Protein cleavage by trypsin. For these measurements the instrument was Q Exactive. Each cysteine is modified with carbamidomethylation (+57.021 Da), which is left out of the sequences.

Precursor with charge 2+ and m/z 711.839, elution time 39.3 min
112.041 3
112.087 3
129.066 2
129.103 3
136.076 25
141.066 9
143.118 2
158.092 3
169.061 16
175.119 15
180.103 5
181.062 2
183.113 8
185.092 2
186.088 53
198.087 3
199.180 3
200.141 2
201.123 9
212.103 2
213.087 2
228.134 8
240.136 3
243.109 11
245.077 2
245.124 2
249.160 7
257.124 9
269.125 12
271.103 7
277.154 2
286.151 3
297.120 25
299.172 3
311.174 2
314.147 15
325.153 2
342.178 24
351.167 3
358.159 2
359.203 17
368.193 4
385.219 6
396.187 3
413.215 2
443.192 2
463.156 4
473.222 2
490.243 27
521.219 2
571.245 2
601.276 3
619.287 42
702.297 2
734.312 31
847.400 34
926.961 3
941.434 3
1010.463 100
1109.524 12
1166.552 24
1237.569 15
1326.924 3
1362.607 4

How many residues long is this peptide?
Length: 13 residues.

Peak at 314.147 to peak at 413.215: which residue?
The difference is 99.068, which corresponds to valine (V), residue mass 99.068.

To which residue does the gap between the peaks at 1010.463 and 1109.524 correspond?
The spacing of 99.061 matches valine (V), whose residue mass is 99.068.

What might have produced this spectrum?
{"ANAGVYIDEMPSR": "99%"}

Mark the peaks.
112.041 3 unknown
112.087 3 imm R-NH3
129.066 2 AG internal
129.103 3 unknown
136.076 25 imm Y
141.066 9 unknown
143.118 2 unknown
158.092 3 a2
169.061 16 b2-NH3
175.119 15 y1
180.103 5 unknown
181.062 2 unknown
183.113 8 unknown
185.092 2 PS internal
186.088 53 b2
198.087 3 unknown
199.180 3 unknown
200.141 2 unknown
201.123 9 unknown
212.103 2 unknown
213.087 2 unknown
228.134 8 AGV internal
240.136 3 unknown
243.109 11 NAG internal
245.077 2 DE internal
245.124 2 y2-NH3
249.160 7 YI-CO internal
257.124 9 b3
269.125 12 unknown
271.103 7 unknown
277.154 2 YI internal
286.151 3 a4
297.120 25 b4-NH3
299.172 3 unknown
311.174 2 unknown
314.147 15 b4
325.153 2 unknown
342.178 24 y3-NH3
351.167 3 unknown
358.159 2 IDE internal
359.203 17 y3
368.193 4 unknown
385.219 6 a5
396.187 3 b5-NH3
413.215 2 b5
443.192 2 unknown
463.156 4 unknown
473.222 2 y4-NH3
490.243 27 y4
521.219 2 unknown
571.245 2 unknown
601.276 3 y5-H2O
619.287 42 y5
702.297 2 unknown
734.312 31 y6
847.400 34 y7
926.961 3 unknown
941.434 3 unknown
1010.463 100 y8
1109.524 12 y9
1166.552 24 y10
1237.569 15 unknown
1326.924 3 unknown
1362.607 4 unknown

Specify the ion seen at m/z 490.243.
The signal at m/z 490.243 corresponds to y4, namely the last 4 residues (MPSR), charge 1+.